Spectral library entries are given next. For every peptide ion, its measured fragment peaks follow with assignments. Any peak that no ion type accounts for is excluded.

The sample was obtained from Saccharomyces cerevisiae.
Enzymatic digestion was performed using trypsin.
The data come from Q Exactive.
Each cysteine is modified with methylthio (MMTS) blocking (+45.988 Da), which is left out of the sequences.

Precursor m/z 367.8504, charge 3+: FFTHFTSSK
84.081 11 Imm-K-NH3
110.071 16 Imm-H
120.081 100 Imm-F
129.102 9 y1-H2O+
130.086 6 y1-NH3+
147.112 7 y1+
221.128 4 int(FT-CO)
234.144 3 y2+
239.113 7 int(TH)
249.123 3 int(FT)
267.148 5 a2+
285.133 3 int(HF)
321.175 3 y3+
353.678 12 y6++
386.179 4 int(FTH)
404.206 4 y7++
422.223 5 y4+
477.735 2 y8++
533.252 2 b4+
551.277 2 y5-H2O+
569.290 11 y5+
706.351 5 y6+
Chance of being right: 0.99

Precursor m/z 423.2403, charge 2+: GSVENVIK
60.045 20 Imm-S
72.081 100 Imm-V
84.045 36 Imm-E-H2O
84.081 24 Imm-K-NH3
86.097 78 Imm-L/I
102.055 9 Imm-E
117.066 24 a2+
129.102 34 y1-H2O+
130.086 21 y1-NH3+
145.060 18 b2+
147.112 41 y1+
226.117 11 b3-H2O+
260.195 21 y2+
473.308 17 y4+
584.334 11 y5-H2O+
602.348 43 y5+
701.418 12 y6+
Chance of being right: 0.99

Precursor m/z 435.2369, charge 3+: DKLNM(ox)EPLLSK
102.055 48 Imm-E
129.102 100 y1-H2O+
130.086 33 y1-NH3+
147.112 62 y1+
216.134 8 a2+
226.118 19 b2-H2O+
234.144 48 y2+
244.129 7 b2+
279.186 16 y5++
324.226 13 int(PLL)
339.203 14 b3-H2O+
347.227 44 y3+
357.211 8 b3+
454.230 16 b4-NH3+
460.312 20 y4+
471.256 32 b4+
554.291 28 b5-CH4SO+
557.365 97 y5+
618.286 15 b5+
668.394 14 y6-H2O+
Chance of being right: 0.99

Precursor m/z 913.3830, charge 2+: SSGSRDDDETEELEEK
129.102 34 y1-H2O+
147.112 63 y1+
258.144 81 y2-H2O+
276.155 94 y2+
387.186 38 y3-H2O+
405.199 29 y3+
518.280 41 y4+
705.277 21 b7+
820.303 67 b8+
904.875 24 prec-NH3++
949.352 27 b9+
1179.428 27 b11+
1308.476 75 b12+
1421.562 73 b13+
1550.594 100 b14+
1679.658 41 b15+
Chance of being right: 0.99